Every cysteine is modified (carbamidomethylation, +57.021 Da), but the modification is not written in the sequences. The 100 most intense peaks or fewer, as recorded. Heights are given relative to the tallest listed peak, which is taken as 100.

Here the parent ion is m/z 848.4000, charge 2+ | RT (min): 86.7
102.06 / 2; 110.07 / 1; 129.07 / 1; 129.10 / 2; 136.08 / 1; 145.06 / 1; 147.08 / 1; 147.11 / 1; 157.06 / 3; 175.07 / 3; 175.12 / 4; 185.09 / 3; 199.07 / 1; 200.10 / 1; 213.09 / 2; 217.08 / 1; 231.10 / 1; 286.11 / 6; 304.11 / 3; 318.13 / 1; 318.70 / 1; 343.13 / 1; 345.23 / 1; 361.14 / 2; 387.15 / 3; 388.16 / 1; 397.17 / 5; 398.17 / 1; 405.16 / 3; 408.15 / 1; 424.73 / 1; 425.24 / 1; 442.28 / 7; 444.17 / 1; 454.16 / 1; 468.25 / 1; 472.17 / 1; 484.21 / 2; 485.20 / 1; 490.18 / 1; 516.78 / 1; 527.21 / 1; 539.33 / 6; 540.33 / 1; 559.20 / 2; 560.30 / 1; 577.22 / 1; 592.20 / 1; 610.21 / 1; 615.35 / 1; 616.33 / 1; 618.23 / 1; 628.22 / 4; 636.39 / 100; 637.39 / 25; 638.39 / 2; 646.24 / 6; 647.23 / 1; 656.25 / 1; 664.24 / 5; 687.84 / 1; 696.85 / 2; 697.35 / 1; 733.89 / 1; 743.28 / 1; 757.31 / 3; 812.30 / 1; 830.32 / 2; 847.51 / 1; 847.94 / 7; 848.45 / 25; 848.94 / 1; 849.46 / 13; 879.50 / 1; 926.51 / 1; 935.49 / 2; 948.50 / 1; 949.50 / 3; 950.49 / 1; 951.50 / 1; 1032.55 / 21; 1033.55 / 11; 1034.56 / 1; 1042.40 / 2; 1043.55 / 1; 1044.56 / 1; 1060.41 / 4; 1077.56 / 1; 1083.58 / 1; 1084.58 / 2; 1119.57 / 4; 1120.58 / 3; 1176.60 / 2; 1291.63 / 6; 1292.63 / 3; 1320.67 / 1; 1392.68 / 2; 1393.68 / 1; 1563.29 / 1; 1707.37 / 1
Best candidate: SSETN(+0.98)GSPSPDPPPGLR
ID confidence: almost certain
Formula: C70H110N20O29; Calculated monoisotopic mass: 1694.7748 Da; Error: +6.3 ppm; Intensity explained: 75%; Species: Homo sapiens; Order not shown by the fragments: P10-D11, G15-L16
Annotation: 636.39 [y6] | 637.39 [y6 isotope] | 1032.55 [y10] | 1033.55 [y10 isotope] | 442.28 [y4] | 646.24 [b7-H2O] | 286.11 [b3-H2O] | 1291.63 [y13] | 539.33 [y5] | 664.24 [b7] | 397.17 [internal PSPD] | 1060.41 [b11] | 1119.57 [y11] | 175.12 [y1] | 405.16 [b4] | 1292.63 [y13 isotope] | 304.11 [b3] | 1120.58 [y11 isotope] | 185.09 [internal SP] | 157.06 [b2-H2O] | 387.15 [b4-H2O] | 175.07 [b2] | 102.06 [E immonium] | 1392.68 [y14] | 1176.60 [y12] | 830.32 [b9-H2O] | 213.09 [internal PD] | 1042.40 [b11-H2O] | 361.14 [internal TN(+0.98)GS] | 696.85 [y14++] | 638.39 [y6 2nd isotope] | 559.20 [b6-H2O] | 935.49 [y9] | 345.23 [y3] | 540.33 [y5 isotope] | 147.08 [a2] | 231.10 [internal ET] | 577.22 [b6] | 1393.68 [y14 isotope] | 560.30 [y11++] | 388.16 [b4-H2O isotope] | 743.28 [b8-H2O] | 516.78 [y10++] | 697.35 [y14++ isotope] | 199.07 [internal SE-H2O] | 647.23 [b7-H2O isotope] | 424.73 [y8++] | 217.08 [internal SE] | 145.06 [internal GS] | 398.17 [internal PSPD isotope] | 318.13 [internal SET] | 687.84 [y14-H2O++] | 1034.56 [y10 2nd isotope] | 468.25 [y9++]

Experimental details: Sample organism: Homo sapiens. Recorded for this sample: material: cell line. The sample was digested using trypsin. Fragmentation = HCD.